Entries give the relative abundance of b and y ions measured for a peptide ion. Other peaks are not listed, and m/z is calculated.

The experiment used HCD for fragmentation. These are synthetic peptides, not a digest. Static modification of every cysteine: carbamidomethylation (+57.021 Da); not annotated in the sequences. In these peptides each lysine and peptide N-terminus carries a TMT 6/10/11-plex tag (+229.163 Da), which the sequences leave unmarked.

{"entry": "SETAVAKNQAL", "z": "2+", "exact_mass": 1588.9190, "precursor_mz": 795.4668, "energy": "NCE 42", "peakList": [[132.102, 20, "y1"], [317.202, 360, "b1"], [445.241, 40, "y4"], [446.245, 539, "b2"], [547.292, 549, "b3"], [572.848, 30, "y9++"], [573.350, 250, "b7++"], [618.330, 999, "b4"], [630.372, 330, "b8++"], [694.401, 330, "b9++"], [717.398, 769, "b5"], [729.919, 100, "b10++"], [788.435, 400, "b6"], [802.498, 180, "y5"], [873.536, 240, "y6"], [972.604, 70, "y7"], [1043.641, 70, "y8"], [1144.689, 60, "y9"], [1145.693, 20, "b7"], [1273.731, 50, "y10"]]}

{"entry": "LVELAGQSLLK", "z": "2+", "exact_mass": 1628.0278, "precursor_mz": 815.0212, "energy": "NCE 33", "peakList": [[343.254, 999, "b1"], [376.276, 799, "y1"], [442.323, 599, "b2"], [489.360, 400, "y2"], [571.365, 999, "b3"], [684.449, 599, "b4"], [689.476, 400, "y4"], [755.486, 599, "b5"], [874.556, 599, "y6"], [940.567, 200, "b7"], [945.593, 599, "y7"], [1058.677, 200, "y8"], [1187.720, 200, "y9"], [1286.788, 200, "y10"]]}

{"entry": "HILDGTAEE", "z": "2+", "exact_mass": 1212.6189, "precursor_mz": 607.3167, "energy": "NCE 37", "peakList": [[148.060, 366, "y1"], [277.103, 83, "y2"], [348.140, 33, "y3"], [354.716, 500, "b4++"], [367.229, 916, "b1"], [383.226, 500, "b5++"], [433.750, 200, "b6++"], [469.269, 67, "b7++"], [480.313, 999, "b2"], [593.397, 566, "b3"], [708.424, 599, "b4"], [765.446, 383, "b5"], [866.493, 366, "b6"], [937.530, 216, "b7"], [1066.573, 50, "b8"]]}

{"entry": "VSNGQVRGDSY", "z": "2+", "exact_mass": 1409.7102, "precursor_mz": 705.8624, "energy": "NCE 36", "peakList": [[182.081, 75, "y1"], [269.113, 107, "y2"], [329.239, 290, "b1"], [416.271, 107, "b2"], [485.785, 193, "b7++"], [530.314, 107, "b3"], [571.809, 999, "b9++"], [587.335, 107, "b4"], [597.263, 54, "y5"], [615.325, 97, "b10++"], [696.331, 32, "y6"], [715.394, 473, "b5"], [814.462, 193, "b6"], [881.411, 118, "y8"], [995.454, 97, "y9"], [1082.486, 655, "y10"]]}

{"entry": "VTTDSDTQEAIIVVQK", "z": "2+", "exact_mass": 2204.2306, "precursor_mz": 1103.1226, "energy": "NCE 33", "peakList": [[329.239, 609, "b1"], [376.276, 979, "y1"], [430.286, 320, "b2"], [504.334, 839, "y2"], [531.334, 120, "b3"], [603.403, 899, "y3"], [646.361, 999, "b4"], [702.471, 709, "y4"], [733.393, 140, "b5"], [815.555, 589, "y5"], [848.420, 699, "b6"], [928.639, 170, "y6"], [949.468, 180, "b7"], [999.676, 230, "y7"], [1077.526, 230, "b8"], [1128.719, 130, "y8"], [1206.569, 270, "b9"], [1277.606, 370, "b10"], [1357.825, 210, "y10"], [1390.690, 320, "b11"], [1503.774, 190, "b12"], [1559.884, 170, "y12"], [1602.842, 180, "b13"], [1701.911, 80, "b14"]]}

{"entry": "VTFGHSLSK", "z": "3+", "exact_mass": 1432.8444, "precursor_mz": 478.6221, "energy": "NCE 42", "peakList": [[329.239, 300, "b1"], [376.276, 360, "y1"], [400.745, 20, "y5++"], [429.737, 80, "b6++"], [430.286, 430, "b2"], [463.308, 639, "y2"], [576.392, 260, "y3"], [577.355, 320, "b3"], [634.376, 999, "b4"], [663.424, 320, "y4"], [771.435, 20, "b5"], [800.483, 10, "y5"]]}

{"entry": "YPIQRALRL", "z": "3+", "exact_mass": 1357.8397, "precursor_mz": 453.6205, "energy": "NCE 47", "peakList": [[132.102, 10, "y1"], [288.203, 60, "y2"], [378.746, 20, "y6++"], [393.234, 999, "b1"], [401.287, 20, "y3"], [444.269, 60, "b5++"], [472.324, 60, "y4"], [479.787, 10, "b6++"], [483.814, 20, "y8++"], [490.286, 60, "b2"], [603.370, 50, "b3"]]}

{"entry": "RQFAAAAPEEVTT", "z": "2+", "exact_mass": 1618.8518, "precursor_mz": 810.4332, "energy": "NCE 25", "peakList": [[120.066, 10, "y1"], [221.113, 110, "y2"], [320.182, 10, "y3"], [386.271, 20, "b1"], [437.758, 20, "b6++"], [449.224, 10, "y4"], [473.277, 90, "b7++"], [521.803, 20, "b8++"], [586.325, 170, "b9++"], [650.846, 959, "b10++"], [661.398, 10, "b3"], [675.320, 180, "y6"], [700.380, 999, "b11++"], [732.435, 40, "b4"], [746.357, 60, "y7"], [750.904, 599, "b12++"], [803.473, 50, "b5"], [874.510, 100, "b6"], [945.547, 300, "b7"], [1171.642, 30, "b9"], [1300.685, 70, "b10"], [1399.753, 50, "b11"]]}

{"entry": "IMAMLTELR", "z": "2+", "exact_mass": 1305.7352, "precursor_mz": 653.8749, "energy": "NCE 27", "peakList": [[175.119, 190, "y1"], [288.203, 999, "y2"], [343.254, 260, "b1"], [474.295, 100, "b2"], [545.332, 60, "b3"], [631.377, 60, "y5"], [676.372, 70, "b4"], [762.418, 40, "y6"], [789.456, 120, "b5"], [833.455, 70, "y7"], [890.504, 80, "b6"], [964.495, 250, "y8"], [1019.547, 430, "b7"], [1132.631, 100, "b8"]]}

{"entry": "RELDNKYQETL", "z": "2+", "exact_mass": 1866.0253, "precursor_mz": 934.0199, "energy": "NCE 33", "peakList": [[233.150, 20, "y2"], [386.271, 120, "b1"], [490.251, 20, "y4"], [515.314, 60, "b2"], [607.867, 90, "b6++"], [628.398, 40, "b3"], [689.398, 140, "b7++"], [743.425, 999, "b4"], [753.427, 240, "b8++"], [817.949, 539, "b9++"], [857.468, 60, "b5"], [868.473, 180, "b10++"], [1010.572, 40, "y6"], [1124.615, 529, "y7"], [1239.642, 30, "y8"], [1352.726, 30, "y9"], [1481.769, 40, "y10"]]}

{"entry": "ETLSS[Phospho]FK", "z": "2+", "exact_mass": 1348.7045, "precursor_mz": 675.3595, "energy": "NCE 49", "peakList": [[359.213, 999, "b1"], [376.276, 619, "y1"], [460.260, 699, "b2"], [523.344, 140, "y2"], [573.345, 270, "b3"], [660.377, 90, "b4"]]}

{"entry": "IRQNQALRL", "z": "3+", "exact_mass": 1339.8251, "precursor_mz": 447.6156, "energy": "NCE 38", "peakList": [[132.102, 130, "y1"], [250.181, 220, "b2++"], [288.203, 440, "y2"], [314.211, 50, "b3++"], [343.254, 370, "b1"], [371.232, 210, "b4++"], [401.287, 450, "y3"], [435.261, 659, "b5++"], [470.780, 999, "b6++"], [472.324, 480, "y4"], [499.355, 220, "b2"], [499.796, 150, "y8++"], [527.322, 470, "b7++"], [600.383, 190, "y5"], [627.414, 70, "b3"], [714.426, 160, "y6"], [842.484, 120, "y7"], [869.515, 40, "b5"], [940.553, 60, "b6"]]}

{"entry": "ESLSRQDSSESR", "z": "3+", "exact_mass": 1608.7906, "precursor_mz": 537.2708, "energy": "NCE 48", "peakList": [[175.119, 649, "y1"], [262.151, 999, "y2"], [359.213, 300, "b1"], [391.194, 60, "y3"], [401.735, 150, "b5++"], [446.245, 759, "b2"], [478.226, 130, "y4"], [523.277, 490, "b7++"], [559.329, 370, "b3"], [565.258, 549, "y5"], [566.793, 90, "b8++"], [610.309, 30, "b9++"], [626.300, 80, "y11++"], [646.361, 210, "b4"], [674.831, 40, "b10++"], [680.285, 200, "y6"], [718.347, 40, "b11++"], [808.343, 150, "y7"], [1164.560, 50, "y10"]]}

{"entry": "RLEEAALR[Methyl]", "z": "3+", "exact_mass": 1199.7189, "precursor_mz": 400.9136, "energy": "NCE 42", "peakList": [[187.132, 10, "y3++"], [189.135, 999, "y1"], [193.639, 210, "b1++"], [250.181, 10, "b2++"], [302.219, 200, "y2"], [314.703, 150, "b3++"], [373.256, 320, "y3"], [379.224, 370, "b4++"], [386.271, 40, "b1"], [414.742, 200, "b5++"], [444.293, 380, "y4"], [450.261, 90, "b6++"], [499.355, 10, "b2"], [573.336, 190, "y5"], [628.398, 20, "b3"], [702.378, 110, "y6"], [757.441, 80, "b4"], [815.462, 80, "y7"], [828.478, 80, "b5"], [899.515, 20, "b6"]]}